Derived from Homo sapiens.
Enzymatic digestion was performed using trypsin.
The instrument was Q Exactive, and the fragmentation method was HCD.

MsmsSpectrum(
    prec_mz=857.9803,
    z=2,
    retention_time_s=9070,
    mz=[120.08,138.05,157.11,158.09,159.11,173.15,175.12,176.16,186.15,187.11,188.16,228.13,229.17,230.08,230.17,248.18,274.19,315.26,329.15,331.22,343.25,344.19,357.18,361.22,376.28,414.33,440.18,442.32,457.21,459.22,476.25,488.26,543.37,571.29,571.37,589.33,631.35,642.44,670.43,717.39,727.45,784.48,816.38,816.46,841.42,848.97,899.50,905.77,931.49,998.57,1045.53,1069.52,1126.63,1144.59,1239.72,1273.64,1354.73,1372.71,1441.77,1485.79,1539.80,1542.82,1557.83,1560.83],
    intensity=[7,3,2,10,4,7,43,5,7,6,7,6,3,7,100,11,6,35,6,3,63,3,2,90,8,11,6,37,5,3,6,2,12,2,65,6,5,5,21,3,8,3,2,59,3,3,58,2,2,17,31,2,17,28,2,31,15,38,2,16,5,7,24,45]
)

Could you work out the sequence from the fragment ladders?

For the precursor at m/z 857.9803 in charge state 2+, the neutral mass is 1713.946 Da.

y ladder, starting at 19.018 for water plus a proton, read from the C-terminus:
y1 175.12: +156.10 = R
y2 274.19: +99.07 = V
y3 361.22: +87.03 = S
y4 476.25: +115.03 = D
y5 589.33: +113.08 = L/I
y6 717.39: +128.06 = Q
y7 816.46: +99.07 = V
y8 931.49: +115.03 = D
y ion 1045.53: +114.04 = maybe N, or G + G
y ion 1144.59: +99.06 = V
y ion 1273.64: +129.05 = E
y ion 1372.71: +99.07 = V
Going from the last y ion to the whole peptide (MH+): 342.24 = L/I with the terminal +229.16

b ions read from the N-terminal end; the starting point is a proton (1.007):
b1 343.25: +342.24 = L/I with the terminal +229.16
b2 442.32: +99.07 = V
b3 571.37: +129.05 = E
b4 670.43: +99.06 = V
b5 727.45: +57.02 = G
b6 784.48: +57.03 = G
b7 899.50: +115.02 = D
b8 998.57: +99.07 = V
b9 1126.63: +128.06 = Q
b10 1239.72: +113.09 = L/I
b11 1354.73: +115.01 = D
b12 1441.77: +87.04 = S
Going from the last b ion to the whole peptide (MH+ minus water): 255.17 = a mass that would fit R + V

The peptide (tmt)-LVEVGGDVQLDSVR is the match, with a theoretical mass of 1713.946 Da. The mass differences alone cannot distinguish L from I.

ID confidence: high, 99%
Ions assigned:
| m/z | ion |
|---|---|
| 157.11 | y1-H2O |
| 158.09 | y1-NH3 |
| 159.11 | internal SV-CO |
| 175.12 | y1 |
| 187.11 | internal SV |
| 228.13 | internal VQ |
| 230.08 | internal GGD |
| 230.17 | intact tag |
| 274.19 | y2 |
| 315.26 | a1 |
| 329.15 | internal VGGD |
| 343.25 | b1 |
| 344.19 | y3-NH3 |
| 357.18 | internal QLD |
| 361.22 | y3 |
| 414.33 | a2 |
| 442.32 | b2 |
| 459.22 | y4-NH3 |
| 476.25 | y4 |
| 543.37 | a3 |
| 571.37 | b3 |
| 589.33 | y5 |
| 642.44 | a4 |
| 670.43 | b4 |
| 717.39 | y6 |
| 727.45 | b5 |
| 784.48 | b6 |
| 816.46 | y7 |
| 848.97 | parent-H2O 2+ |
| 899.50 | b7 |
| 931.49 | y8 |
| 998.57 | b8 |
| 1045.53 | y10 |
| 1126.63 | b9 |
| 1144.59 | y11 |
| 1239.72 | b10 |
| 1273.64 | y12 |
| 1354.73 | b11 |
| 1372.71 | y13 |
| 1441.77 | b12 |